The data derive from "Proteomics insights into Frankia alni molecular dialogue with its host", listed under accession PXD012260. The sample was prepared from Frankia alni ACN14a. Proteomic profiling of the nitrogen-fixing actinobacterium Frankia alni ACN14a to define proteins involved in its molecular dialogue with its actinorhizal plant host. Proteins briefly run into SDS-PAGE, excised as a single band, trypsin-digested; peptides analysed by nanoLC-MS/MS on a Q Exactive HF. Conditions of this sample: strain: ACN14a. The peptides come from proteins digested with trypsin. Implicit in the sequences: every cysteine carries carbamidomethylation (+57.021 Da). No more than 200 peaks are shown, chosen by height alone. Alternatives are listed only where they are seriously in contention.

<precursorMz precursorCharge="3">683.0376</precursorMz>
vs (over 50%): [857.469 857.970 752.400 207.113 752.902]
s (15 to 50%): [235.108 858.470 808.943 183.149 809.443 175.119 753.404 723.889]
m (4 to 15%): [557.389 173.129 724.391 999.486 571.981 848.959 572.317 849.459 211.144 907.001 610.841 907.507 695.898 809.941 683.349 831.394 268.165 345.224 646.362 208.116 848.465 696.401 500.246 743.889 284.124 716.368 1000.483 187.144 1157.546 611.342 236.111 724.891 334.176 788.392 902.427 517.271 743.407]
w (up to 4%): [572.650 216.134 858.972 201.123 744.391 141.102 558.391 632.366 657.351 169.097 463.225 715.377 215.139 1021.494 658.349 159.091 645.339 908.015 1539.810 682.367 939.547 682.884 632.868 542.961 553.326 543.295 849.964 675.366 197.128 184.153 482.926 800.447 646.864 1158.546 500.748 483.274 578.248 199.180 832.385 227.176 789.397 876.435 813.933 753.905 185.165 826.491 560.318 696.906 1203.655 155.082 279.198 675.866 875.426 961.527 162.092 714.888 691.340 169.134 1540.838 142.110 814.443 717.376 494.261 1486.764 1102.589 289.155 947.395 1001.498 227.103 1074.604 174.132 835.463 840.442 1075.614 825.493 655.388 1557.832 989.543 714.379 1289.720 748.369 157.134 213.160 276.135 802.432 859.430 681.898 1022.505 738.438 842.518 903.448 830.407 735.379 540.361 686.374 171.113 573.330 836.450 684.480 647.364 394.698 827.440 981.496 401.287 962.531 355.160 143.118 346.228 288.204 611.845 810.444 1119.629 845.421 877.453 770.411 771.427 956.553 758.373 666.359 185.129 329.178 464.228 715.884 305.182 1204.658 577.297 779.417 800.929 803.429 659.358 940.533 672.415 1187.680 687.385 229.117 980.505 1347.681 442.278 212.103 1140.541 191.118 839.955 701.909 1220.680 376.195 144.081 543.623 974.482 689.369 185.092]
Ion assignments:
175.119 → y_1
557.389 → y_4
279.198 → y_4++
672.415 → y_5
842.518 → y_7
1119.629 → y_9
560.318 → y_9++
1220.680 → y_10
610.841 → y_10++
675.366 → y_11++
723.889 → y_12++
752.400 → y_13++
808.943 → y_14++
857.469 → y_15++
571.981 → y_15+++
907.001 → y_16++
235.108 → b_2
334.176 → b_3
540.361 → y_4-NH3
655.388 → y_5-NH3
825.493 → y_7-NH3
939.547 → y_8-NH3
1203.655 → y_10-NH3
666.359 → y_11-H2O++
714.888 → y_12-H2O++
715.377 → y_12-NH3++
1486.764 → y_13-NH3
743.889 → y_13-NH3++
848.465 → y_15-H2O++
848.959 → y_15-NH3++
207.113 → a_2
143.118 → int LG-CO
155.082 → int GP
169.134 → int VP-CO
171.113 → int LG
183.149 → int PL-CO
197.128 → int VP
199.180 → int IL-CO
201.123 → int LD-CO
211.144 → int PL
227.103 → int PE
227.176 → int IL
229.117 → int LD
268.165 → int PLG
284.124 → int GPE
494.261 → int PLGPE
184.153 → int PL-CO isotope
208.116 → a_2 isotope
236.111 → b_2 isotope
558.391 → y_4 isotope
572.317 → y_15+++ isotope
572.650 → y_15+++ 2nd isotope
611.342 → y_10++ isotope
611.845 → y_10++ 2nd isotope
675.866 → y_11++ isotope
715.884 → y_12-NH3++ isotope
724.391 → y_12++ isotope
724.891 → y_12++ 2nd isotope
744.391 → y_13-NH3++ isotope
752.902 → y_13++ isotope
753.404 → y_13++ 2nd isotope
753.905 → y_13++ 3rd isotope
809.443 → y_14++ isotope
809.941 → y_14++ 2nd isotope
810.444 → y_14++ 3rd isotope
849.459 → y_15-NH3++ isotope
849.964 → y_15-NH3++ 2nd isotope
857.970 → y_15++ isotope
858.470 → y_15++ 2nd isotope
858.972 → y_15++ 3rd isotope
907.507 → y_16++ isotope
908.015 → y_16++ 2nd isotope
1204.658 → y_10-NH3 isotope
Best hit: SFVPLGPETYNGLDILRR, almost certain
Calculated mass: 2046.0898 Da | Bond coverage: 12 of 17 | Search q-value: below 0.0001 | Taxon: Frankia alni | Residues whose order the peaks leave open: S1-F2, Y10-N11, G12-L13, I15-R17